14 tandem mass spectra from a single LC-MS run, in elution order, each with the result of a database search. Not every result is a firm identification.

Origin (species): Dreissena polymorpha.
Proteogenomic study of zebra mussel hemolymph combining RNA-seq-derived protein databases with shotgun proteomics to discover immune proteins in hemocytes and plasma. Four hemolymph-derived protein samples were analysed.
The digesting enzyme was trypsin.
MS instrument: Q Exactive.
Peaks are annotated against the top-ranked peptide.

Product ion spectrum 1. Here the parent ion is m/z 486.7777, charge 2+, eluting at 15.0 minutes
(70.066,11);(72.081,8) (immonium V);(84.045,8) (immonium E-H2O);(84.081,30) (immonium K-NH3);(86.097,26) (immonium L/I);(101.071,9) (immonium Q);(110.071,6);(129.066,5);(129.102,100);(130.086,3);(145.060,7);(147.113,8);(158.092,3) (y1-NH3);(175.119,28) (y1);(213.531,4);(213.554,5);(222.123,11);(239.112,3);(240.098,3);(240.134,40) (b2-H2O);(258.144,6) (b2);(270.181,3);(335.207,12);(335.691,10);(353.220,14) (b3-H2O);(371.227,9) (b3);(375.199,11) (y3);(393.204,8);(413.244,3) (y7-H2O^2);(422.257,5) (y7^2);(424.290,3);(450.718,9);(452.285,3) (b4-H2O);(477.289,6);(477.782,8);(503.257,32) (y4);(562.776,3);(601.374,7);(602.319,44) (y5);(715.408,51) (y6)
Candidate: EKLVQAER (0.98)
Mods: none | Chemical formula: C41H73N13O14 | Precursor error: +0.9 ppm | Protein: T-complex protein 1 subunit zeta (DPMN_011215, A0A9D4N4L4) | Species: Dreissena polymorpha

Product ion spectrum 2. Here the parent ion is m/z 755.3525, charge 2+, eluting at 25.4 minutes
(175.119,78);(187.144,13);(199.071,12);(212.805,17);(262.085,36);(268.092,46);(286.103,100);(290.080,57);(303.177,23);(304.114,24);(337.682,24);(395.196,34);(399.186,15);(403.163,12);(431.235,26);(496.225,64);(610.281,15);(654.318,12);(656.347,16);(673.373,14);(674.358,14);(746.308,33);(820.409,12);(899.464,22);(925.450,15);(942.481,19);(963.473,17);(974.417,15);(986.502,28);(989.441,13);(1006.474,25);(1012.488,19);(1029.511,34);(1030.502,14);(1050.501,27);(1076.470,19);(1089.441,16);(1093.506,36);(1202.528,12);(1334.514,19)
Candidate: no reliable match

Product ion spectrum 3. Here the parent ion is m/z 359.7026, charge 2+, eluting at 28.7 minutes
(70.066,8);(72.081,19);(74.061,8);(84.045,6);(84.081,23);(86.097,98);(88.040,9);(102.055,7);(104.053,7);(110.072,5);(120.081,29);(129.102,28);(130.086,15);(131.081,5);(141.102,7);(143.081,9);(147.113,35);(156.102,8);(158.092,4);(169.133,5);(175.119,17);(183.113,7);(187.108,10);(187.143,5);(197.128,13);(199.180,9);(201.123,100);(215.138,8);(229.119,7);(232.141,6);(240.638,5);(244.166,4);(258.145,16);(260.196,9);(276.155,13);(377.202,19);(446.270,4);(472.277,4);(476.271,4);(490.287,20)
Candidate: no confident match

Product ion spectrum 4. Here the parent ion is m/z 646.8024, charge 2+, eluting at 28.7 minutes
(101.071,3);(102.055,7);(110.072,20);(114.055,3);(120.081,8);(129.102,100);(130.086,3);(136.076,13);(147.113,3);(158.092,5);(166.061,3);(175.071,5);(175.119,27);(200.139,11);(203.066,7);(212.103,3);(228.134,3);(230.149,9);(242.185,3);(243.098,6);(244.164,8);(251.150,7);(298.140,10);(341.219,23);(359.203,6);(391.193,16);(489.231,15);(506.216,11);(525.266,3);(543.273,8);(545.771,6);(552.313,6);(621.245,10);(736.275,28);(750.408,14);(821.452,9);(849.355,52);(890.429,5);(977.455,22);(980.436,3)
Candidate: no peptide assigned

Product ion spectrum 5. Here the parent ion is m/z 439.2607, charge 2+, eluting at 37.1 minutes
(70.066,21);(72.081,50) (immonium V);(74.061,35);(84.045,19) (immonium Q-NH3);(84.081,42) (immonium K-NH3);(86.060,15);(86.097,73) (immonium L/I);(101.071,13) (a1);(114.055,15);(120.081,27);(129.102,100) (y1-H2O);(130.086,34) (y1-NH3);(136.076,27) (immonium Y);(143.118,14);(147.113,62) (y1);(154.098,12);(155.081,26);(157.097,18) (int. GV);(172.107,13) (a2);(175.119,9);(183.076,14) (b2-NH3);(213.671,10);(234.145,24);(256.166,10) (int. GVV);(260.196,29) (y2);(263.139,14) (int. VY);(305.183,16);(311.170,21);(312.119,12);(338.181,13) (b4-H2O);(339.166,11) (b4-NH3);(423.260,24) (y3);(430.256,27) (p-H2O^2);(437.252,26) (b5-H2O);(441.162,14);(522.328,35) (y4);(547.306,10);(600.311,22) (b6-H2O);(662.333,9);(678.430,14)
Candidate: QAGVVYLK (0.95)
Mods: none | Chemical formula: C41H68N10O11 | Precursor error: -0.1 ppm | Protein: Importin N-terminal domain-containing protein (DPMN_100118, A0A9D4LGQ8) | Species: Dreissena polymorpha

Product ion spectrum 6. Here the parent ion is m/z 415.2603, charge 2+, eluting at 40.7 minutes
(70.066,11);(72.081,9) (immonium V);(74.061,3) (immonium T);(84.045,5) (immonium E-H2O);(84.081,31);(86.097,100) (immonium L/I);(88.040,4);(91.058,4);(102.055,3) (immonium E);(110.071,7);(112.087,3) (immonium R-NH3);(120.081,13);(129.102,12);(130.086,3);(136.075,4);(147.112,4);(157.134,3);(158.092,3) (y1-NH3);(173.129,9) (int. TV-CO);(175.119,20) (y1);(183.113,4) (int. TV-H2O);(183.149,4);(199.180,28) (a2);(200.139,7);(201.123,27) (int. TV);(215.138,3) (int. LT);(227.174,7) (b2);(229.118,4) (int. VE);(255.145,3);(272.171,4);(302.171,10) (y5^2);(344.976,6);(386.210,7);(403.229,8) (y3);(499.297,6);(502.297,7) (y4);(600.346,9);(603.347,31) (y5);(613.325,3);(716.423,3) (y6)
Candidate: ILTVVER (0.60); or LLTVVER (0.25); or something unlisted (0.15)
Mass alone cannot separate the I and L versions.

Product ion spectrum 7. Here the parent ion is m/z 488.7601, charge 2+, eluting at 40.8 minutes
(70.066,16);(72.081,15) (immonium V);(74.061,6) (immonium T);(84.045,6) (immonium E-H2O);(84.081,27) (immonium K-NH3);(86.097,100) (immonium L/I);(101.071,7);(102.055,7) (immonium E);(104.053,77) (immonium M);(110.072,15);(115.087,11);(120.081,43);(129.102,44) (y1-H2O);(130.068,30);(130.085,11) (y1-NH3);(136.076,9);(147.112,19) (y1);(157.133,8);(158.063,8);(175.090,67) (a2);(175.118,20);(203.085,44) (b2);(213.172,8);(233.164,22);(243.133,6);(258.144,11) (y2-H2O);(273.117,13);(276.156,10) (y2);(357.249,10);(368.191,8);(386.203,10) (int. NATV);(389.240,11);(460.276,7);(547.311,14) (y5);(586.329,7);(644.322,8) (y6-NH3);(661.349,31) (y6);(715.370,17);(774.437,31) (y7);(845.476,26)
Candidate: AMLNATVEK (0.90)
Mods: none | Chemical formula: C41H73N11O14S | Precursor error: -0.3 ppm | Protein: Platelet-derived growth factor (PDGF) family profile domain-containing protein (DPMN_116218, A0A9D4QTC7) | Species: Dreissena polymorpha

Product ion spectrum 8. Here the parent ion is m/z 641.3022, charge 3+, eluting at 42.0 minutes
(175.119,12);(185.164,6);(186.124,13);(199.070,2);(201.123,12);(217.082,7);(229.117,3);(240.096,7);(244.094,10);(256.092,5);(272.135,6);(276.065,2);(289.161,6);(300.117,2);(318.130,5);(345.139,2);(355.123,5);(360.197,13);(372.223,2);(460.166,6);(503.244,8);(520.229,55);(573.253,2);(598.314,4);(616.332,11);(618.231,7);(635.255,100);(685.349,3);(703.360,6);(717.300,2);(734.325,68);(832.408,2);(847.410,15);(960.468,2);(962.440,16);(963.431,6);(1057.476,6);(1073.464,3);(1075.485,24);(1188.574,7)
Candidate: no peptide assigned

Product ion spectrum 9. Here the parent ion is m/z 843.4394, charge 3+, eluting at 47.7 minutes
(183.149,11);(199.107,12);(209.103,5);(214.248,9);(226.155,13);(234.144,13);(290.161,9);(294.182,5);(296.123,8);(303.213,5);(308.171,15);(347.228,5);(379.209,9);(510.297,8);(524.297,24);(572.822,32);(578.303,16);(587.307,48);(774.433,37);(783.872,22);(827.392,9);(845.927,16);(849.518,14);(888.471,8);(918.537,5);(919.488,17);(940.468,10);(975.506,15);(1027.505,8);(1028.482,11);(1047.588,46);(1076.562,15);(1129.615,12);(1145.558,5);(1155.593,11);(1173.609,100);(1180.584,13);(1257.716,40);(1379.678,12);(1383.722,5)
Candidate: no peptide assigned

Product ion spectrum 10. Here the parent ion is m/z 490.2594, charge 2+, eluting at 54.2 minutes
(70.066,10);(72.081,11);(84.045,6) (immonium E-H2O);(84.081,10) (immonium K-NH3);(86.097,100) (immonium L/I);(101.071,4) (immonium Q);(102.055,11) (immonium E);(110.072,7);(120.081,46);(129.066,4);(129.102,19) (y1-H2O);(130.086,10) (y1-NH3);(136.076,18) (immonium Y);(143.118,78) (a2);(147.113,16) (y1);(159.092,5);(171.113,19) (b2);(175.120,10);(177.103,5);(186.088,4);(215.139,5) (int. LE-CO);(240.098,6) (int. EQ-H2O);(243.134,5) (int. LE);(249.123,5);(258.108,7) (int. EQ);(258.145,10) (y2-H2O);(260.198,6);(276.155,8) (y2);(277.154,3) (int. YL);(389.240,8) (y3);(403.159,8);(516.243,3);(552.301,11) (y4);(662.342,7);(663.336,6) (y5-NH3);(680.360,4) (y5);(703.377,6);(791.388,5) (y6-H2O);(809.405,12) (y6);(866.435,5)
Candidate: GLEQYLEK (0.90)
Mods: none | Chemical formula: C44H70N10O15 | Precursor error: +2.1 ppm

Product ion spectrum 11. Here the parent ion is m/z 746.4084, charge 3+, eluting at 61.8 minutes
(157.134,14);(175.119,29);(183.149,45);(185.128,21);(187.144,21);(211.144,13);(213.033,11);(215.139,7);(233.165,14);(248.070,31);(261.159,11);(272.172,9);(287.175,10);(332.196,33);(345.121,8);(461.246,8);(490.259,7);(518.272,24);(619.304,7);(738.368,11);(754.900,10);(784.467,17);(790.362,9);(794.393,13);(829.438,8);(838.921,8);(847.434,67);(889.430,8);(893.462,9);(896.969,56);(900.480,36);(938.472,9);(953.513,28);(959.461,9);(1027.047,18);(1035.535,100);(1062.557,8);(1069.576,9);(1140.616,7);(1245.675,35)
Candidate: no reliable match

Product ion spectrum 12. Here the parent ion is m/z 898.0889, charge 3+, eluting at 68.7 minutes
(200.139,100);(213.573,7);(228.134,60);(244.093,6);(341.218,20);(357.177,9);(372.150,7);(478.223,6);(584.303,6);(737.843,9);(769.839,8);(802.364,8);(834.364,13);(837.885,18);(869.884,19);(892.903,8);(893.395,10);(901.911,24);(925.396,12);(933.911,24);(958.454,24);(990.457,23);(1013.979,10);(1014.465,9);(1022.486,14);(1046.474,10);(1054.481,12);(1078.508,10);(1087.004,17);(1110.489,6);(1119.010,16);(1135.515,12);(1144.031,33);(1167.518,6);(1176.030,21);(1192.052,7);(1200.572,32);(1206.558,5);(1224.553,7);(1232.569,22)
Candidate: unidentified

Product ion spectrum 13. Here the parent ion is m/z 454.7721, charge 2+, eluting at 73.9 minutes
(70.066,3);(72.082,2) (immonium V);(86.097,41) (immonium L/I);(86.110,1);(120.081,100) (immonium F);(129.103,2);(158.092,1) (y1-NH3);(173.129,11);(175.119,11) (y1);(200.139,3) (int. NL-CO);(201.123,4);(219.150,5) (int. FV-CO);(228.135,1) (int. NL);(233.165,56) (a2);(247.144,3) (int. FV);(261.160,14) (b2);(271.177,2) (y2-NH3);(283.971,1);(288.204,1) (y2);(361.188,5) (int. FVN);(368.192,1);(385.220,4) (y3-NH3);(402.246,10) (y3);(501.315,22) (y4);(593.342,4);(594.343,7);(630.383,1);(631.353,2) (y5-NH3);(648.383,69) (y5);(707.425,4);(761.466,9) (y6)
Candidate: FLFVNLR (0.98)
Mods: none | Chemical formula: C45H69N11O9 | Precursor error: +1.8 ppm | Protein: Apoptosis inhibitor 5 (DPMN_007104, A0A9D4RW05) | Species: Dreissena polymorpha

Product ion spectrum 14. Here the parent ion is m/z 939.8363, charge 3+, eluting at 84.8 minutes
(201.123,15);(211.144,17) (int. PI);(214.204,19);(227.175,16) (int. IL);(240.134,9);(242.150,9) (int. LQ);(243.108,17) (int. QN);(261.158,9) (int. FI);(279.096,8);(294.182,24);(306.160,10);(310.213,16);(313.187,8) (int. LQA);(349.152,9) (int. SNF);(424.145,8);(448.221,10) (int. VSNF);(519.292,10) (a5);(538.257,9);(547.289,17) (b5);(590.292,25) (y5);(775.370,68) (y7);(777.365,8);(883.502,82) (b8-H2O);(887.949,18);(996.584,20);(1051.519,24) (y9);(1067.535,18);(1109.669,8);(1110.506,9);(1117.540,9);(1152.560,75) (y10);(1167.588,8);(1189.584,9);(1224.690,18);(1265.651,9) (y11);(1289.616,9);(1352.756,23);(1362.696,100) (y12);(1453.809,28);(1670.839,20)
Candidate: VVSNFILQALQNQPITIYGQGEQTR (0.90)
Mods: none | Chemical formula: C125H201N35O39 | Precursor error: +1.8 ppm | Protein: UDP-glucuronic acid decarboxylase 1 (DPMN_139098, A0A9D4G5P9) | Species: Dreissena polymorpha